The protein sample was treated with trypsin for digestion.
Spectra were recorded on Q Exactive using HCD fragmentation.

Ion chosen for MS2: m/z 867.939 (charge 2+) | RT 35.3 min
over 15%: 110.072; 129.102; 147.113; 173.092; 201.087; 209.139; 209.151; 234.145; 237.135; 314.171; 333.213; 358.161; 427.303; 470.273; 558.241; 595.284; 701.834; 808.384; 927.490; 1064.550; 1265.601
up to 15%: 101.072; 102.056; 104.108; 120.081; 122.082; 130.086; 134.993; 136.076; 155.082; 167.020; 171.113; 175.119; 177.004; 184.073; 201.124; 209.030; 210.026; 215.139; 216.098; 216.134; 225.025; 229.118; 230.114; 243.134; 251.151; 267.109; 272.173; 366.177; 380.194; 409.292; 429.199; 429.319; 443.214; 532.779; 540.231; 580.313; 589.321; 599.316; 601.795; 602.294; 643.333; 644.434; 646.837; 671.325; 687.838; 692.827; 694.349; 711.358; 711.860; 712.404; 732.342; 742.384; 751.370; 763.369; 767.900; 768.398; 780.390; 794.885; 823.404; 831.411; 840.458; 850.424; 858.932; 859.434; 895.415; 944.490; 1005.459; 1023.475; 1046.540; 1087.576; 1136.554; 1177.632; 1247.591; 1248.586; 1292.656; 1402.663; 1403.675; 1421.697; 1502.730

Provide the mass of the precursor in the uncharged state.
Neutral mass: 1733.863 Da; formula: (m/z − 1.00728) × 2.

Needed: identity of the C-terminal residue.
Lysine, symbol K.

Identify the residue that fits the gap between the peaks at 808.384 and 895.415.
That is a gap of 87.031, so it matches serine (S) (residue mass 87.032).

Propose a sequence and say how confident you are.
AELEDLHSQLEHVSK (confidence 0.99)

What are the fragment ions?
101.07 immonium Q | 102.06 immonium E | 110.07 immonium H | 129.10 y1-H2O+ | 130.09 y1-NH3+ | 147.11 y1+ | 173.09 a2+ | 201.09 b2+ | 201.12 DL-CO internal | 209.14 HV-CO internal | 215.14 EL-CO internal | 216.10 SQ internal | 216.13 y2-H2O+ | 229.12 DL internal | 234.15 y2+ | 237.14 HV internal | 243.13 EL internal | 251.15 LH internal | 267.11 EH internal | 314.17 b3+ | 333.21 y3+ | 358.16 LED internal | 366.18 DLH internal | 380.19 LEH internal | 443.21 b4+ | 470.27 y4+ | 532.78 y9++ | 540.23 b5-H2O+ | 558.24 b5+ | 580.31 y10-H2O++ | 589.32 y10++ | 599.32 y5+ | 643.33 a6+ | 646.84 y11++ | 671.33 b6+ | 692.83 b12-H2O++ | 701.83 b12++ | 711.36 y12++ | 711.86 y12++ isotope | 712.40 y6+ | 751.37 b13++ | 767.90 y13++ | 768.40 y13++ isotope | 780.39 a7+ | 794.89 b14++ | 808.38 b7+ | 840.46 y7+ | 858.93 precursor-H2O++ | 859.43 precursor-H2O++ isotope | 895.42 b8+ | 927.49 y8+ | 1005.46 b9-H2O+ | 1023.48 b9+ | 1046.54 y9-H2O+ | 1064.55 y9+ | 1136.55 b10+ | 1177.63 y10+ | 1247.59 b11-H2O+ | 1248.59 b11-NH3+ | 1265.60 b11+ | 1292.66 y11+ | 1402.66 b12+ | 1403.68 b12+ isotope | 1421.70 y12+

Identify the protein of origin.
Myosin heavy chain (BOX15_Mlig030327g1, A0A267EE99), residues 1223 to 1237 (shared; other genes: 2).

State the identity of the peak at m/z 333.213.
The peak at m/z 333.213 is the ion y3+, which here means the last 3 residues (VSK), charge 1+.